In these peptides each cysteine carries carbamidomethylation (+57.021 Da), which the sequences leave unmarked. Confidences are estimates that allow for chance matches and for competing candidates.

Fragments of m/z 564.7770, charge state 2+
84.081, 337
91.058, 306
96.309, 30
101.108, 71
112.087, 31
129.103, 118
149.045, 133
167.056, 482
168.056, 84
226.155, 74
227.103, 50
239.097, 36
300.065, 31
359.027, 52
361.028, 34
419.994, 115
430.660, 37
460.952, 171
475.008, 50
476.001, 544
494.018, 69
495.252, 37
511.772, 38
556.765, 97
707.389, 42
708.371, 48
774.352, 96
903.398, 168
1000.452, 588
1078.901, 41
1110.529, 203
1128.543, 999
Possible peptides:
* KPEEVNRPC - 0.90
Chemical formula: C46H77N15O16S; Monoisotopic mass: 1127.5393 Da; Explained intensity: 45%; Bond coverage: 3 of 8; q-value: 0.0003; Taxon: Pseudomonas aeruginosa; Measured neutral mass: 1127.539 Da; Stretches of unproven order: E4-C9
Peaks accounted for: 84.081 -> immonium K-NH3, 101.108 -> a1, 112.087 -> immonium R-NH3, 226.155 -> b2, 774.352 -> y6, 903.398 -> y7, 1000.452 -> y8, 1128.543 -> prec

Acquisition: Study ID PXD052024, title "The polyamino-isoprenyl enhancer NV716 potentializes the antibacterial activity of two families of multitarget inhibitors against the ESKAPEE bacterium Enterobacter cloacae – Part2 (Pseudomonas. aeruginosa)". Organism: Pseudomonas aeruginosa BWHPSA046. Sample conditions: strain: PAO1; material: total cell lysate; extract: streptavidin enrichment of desthiobiotin-clicked proteins. Digestion of the proteins employed trypsin. Acquisition instrument: Q Exactive Plus. Fragments with a clear isotope pattern were recalculated as singly charged ions.